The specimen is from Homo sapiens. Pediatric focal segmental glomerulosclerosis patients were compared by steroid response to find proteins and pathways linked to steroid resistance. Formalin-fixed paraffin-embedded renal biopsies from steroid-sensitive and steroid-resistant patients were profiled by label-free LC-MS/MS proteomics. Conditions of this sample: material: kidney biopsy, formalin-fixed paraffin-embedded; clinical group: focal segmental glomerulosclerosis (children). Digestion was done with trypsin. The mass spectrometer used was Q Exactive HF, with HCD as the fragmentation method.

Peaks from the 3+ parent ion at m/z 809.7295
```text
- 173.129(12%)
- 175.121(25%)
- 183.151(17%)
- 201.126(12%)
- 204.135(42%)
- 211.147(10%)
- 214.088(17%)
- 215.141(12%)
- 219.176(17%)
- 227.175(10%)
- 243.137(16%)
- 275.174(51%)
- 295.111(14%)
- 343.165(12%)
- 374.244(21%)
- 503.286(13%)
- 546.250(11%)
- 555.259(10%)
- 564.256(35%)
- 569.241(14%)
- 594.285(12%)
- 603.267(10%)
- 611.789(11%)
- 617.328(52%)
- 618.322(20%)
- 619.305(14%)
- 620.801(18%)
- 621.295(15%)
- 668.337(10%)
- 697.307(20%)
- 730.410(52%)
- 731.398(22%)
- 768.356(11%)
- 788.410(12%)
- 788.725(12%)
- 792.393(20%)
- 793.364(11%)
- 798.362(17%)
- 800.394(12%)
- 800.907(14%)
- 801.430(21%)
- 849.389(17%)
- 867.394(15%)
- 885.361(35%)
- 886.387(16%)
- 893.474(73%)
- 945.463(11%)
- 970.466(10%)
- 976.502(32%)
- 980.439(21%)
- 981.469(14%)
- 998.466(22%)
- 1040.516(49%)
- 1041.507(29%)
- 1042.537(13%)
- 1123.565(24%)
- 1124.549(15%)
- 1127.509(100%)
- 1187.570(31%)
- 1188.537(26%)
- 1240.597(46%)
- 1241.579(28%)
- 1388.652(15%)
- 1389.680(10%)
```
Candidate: DGTTH(cam)QTSLELFM(ox)YLNEVAGK - 65%
Precursor neutral mass: 2426.167 Da
Matched peaks:
* 204.135 = y2 +GK
* 275.174 = y3 +A
* 374.244 = y4 +V
* 503.286 = y5 +E
* 617.328 = y6 +N
* 730.410 = y7 +L
* 893.474 = y8 +Y
* 1040.516 = y9 +M(ox)
* 1187.570 = y10 +F
* 594.285 = y10++
* 569.241 = b5
* 697.307 = b6 +Q
* 885.361 = b8 +TS
* 998.466 = b9 +L
* 1127.509 = b10 +E
* 564.256 = b10++
* 1240.597 = b11 +L
* 620.801 = b11++
* 849.389 = b14++ +FM(ox)Y
* 243.137 = y5-H2O++
* 980.439 = b9-H2O
* 555.259 = b10-H2O++
* 611.789 = b11-H2O++
* 970.466 = a9
* 173.129 = internal SL-CO
* 201.126 = internal SL
* 295.111 = internal FM(ox)
* 343.165 = internal NEV